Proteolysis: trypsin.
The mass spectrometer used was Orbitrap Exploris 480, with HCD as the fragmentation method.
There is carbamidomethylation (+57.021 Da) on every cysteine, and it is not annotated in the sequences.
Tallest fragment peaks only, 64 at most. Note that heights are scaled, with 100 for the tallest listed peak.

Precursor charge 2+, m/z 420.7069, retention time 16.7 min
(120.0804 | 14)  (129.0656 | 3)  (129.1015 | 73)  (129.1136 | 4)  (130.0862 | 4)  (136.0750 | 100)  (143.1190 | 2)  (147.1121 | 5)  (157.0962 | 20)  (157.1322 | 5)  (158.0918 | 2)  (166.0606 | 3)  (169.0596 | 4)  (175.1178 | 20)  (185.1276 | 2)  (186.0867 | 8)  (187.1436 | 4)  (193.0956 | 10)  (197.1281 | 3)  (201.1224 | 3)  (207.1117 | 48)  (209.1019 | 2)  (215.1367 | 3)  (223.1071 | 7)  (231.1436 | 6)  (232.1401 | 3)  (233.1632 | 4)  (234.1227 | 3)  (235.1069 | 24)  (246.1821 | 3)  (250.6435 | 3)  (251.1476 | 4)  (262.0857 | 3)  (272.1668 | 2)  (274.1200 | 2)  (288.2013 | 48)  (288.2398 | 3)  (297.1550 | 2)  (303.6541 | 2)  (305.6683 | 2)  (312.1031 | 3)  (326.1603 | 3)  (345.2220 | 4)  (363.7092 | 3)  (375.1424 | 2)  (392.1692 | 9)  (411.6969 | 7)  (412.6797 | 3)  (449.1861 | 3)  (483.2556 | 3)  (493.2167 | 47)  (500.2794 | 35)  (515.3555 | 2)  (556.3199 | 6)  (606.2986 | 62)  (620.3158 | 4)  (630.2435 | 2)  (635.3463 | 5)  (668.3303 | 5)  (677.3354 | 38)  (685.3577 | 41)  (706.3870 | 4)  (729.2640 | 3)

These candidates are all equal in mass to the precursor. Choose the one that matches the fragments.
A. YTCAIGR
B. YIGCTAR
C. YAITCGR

C; YAITCGR. Matched fragment ions of the b and y series: 4 for A, 2 for B and 8 for C.

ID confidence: 99%
Peak labels: 129.1136 (immonium R); 136.0750 (immonium Y); 157.1322 (internal-AI-CO); 158.0918 (y1-NH3); 175.1178 (y1); 185.1276 (internal-AI); 187.1436 (internal-IT-CO); 197.1281 (internal-IT-H2O); 207.1117 (a2); 215.1367 (internal-IT); 232.1401 (y2); 235.1069 (b2); 262.0857 (internal-TC); 303.6541 (y5++); 375.1424 (y3-NH3); 392.1692 (y3); 411.6969 (precursor-H2O++); 493.2167 (y4); 606.2986 (y5); 677.3354 (y6)